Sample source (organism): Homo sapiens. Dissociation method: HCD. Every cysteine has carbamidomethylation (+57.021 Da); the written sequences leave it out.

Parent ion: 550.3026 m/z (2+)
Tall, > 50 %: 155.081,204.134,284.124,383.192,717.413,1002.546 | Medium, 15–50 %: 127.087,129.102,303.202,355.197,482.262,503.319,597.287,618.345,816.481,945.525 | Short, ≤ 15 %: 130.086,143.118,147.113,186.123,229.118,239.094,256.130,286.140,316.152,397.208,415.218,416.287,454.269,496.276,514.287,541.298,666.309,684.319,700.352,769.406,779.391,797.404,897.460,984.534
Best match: PGEVVDSLVGK (prob. 0.99)
Modifications: none
Chemical formula: C48H82N12O17
Mass error: -1.3 ppm
Intensity explained: 95%
Bond coverage: 10 of 10
Precursor neutral mass: 1098.591 Da
Interpreted peaks:
127.087	a2
129.102	y1-H2O
130.086	y1-NH3
147.113	y1
155.081	b2
186.123	y2-H2O
204.134	y2
229.118	EV internal
256.130	a3
284.124	b3
286.140	GEV internal
303.202	y3
316.152	DSL internal
355.197	a4
383.192	b4
415.218	VDSL internal
416.287	y4
454.269	a5
482.262	b5
503.319	y5
541.298	precursor-H2O²⁺
597.287	b6
618.345	y6
666.309	b7-H2O
684.319	b7
717.413	y7
769.406	a8
779.391	b8-H2O
797.404	b8
816.481	y8
945.525	y9
984.534	y10-H2O
1002.546	y10